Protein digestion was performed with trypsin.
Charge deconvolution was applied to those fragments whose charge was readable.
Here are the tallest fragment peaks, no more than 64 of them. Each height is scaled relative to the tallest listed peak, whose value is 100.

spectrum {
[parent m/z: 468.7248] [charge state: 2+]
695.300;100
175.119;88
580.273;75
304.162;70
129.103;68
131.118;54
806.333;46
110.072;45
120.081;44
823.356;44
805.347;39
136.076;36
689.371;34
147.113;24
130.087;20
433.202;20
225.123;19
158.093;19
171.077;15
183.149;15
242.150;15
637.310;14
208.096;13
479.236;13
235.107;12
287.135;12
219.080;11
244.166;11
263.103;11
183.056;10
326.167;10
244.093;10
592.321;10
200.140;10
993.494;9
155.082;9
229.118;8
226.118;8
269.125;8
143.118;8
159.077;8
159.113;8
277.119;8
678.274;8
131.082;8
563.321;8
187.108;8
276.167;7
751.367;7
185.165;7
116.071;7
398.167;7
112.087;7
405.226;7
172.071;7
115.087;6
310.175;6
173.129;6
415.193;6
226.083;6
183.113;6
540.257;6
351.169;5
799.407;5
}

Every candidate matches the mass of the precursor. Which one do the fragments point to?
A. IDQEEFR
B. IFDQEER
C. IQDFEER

C - IQDFEER. Per candidate, the matched b and y ions number 4 for A, 4 for B and 7 for C.

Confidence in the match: very strong
Fragment ions:
| m/z | ion |
|---|---|
| 695.300 | y5 |
| 175.119 | y1 |
| 580.273 | y4 |
| 304.162 | y2 |
| 806.333 | y6-NH3 |
| 120.081 | F immonium |
| 823.356 | y6 |
| 805.347 | y6-H2O |
| 433.202 | y3 |
| 225.123 | b2-NH3 |
| 158.093 | y1-NH3 |
| 242.150 | b2 |
| 235.107 | internal DF-CO |
| 287.135 | y2-NH3 |
| 263.103 | internal DF |
| 244.093 | internal QD |
| 277.119 | internal FE |
| 678.274 | y5-NH3 |
| 112.087 | R-NH3 immonium |
| 415.193 | y3-H2O |